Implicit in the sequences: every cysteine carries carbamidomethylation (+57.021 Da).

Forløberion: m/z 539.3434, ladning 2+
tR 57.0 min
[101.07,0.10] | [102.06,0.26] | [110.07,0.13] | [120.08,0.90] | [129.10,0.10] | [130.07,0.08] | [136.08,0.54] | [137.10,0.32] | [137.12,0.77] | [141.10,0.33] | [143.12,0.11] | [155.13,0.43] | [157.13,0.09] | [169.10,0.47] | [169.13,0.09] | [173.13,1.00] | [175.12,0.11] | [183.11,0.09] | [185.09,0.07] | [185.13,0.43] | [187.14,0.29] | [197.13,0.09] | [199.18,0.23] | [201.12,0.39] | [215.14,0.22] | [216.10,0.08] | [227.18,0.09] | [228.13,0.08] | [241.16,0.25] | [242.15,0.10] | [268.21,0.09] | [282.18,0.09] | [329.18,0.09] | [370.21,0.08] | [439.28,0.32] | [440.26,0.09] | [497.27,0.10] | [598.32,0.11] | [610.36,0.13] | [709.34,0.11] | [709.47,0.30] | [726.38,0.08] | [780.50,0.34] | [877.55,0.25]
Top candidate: SLPALTNIIK[Label:13C(6)15N(2)] [high, 99%]
PTMs: a heavy SILAC label on K10
Formula: C43[13C]6H88N10[15N]2O14
Calculated mass: 1076.6685 Da
Mass error: +3.5 ppm
Source protein: Phenylalanine-4-hydroxylase (PAH, P00439)
Observed mass: 1076.672 Da
Residues the ladder does not order: S1-L2, L5-I8
Interpreted peaks:
  155.13 y1
  268.21 y2
  709.47 y6
  780.50 y7
  877.55 y8
  439.28 y8²⁺
  201.12 b2
  137.12 y1-H2O
  183.11 b2-H2O
  173.13 a2
  282.18 int LPA
  329.18 int LTN
  497.27 int PALTN
  610.36 int PALTNI

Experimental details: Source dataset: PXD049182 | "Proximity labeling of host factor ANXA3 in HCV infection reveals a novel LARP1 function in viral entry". Experimental condition: organism: Homo sapiens; hepatitis C virus; strain: Huh7.5; material: cell lysate streptavidin pull-down; extract: biotinylated proteins, streptavidin enrichment, in-gel trypsin digest. The sample was digested using trypsin. Acquisition: HCD on Q Exactive.